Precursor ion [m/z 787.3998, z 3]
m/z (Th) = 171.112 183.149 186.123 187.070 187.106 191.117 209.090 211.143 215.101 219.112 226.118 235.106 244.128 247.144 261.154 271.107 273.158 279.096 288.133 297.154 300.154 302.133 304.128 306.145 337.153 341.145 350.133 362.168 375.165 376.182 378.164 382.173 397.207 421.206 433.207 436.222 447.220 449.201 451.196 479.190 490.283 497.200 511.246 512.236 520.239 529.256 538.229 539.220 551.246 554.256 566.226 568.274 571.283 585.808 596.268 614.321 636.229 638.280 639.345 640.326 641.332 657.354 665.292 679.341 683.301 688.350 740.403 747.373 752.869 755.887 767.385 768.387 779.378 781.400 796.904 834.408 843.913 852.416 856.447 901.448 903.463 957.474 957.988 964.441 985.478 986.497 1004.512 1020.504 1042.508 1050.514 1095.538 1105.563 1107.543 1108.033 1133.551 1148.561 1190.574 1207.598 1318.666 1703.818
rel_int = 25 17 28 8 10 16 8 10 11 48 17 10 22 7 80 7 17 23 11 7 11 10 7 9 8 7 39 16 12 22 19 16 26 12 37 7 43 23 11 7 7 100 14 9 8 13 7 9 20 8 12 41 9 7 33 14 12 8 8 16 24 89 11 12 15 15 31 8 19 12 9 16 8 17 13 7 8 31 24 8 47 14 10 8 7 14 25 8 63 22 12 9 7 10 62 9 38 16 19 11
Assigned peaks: none made
Sequences that fit: none found
Measured neutral mass: 2359.178 Da

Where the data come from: Protein digestion was performed with trypsin. Data were collected with HCD fragmentation on Q Exactive Plus.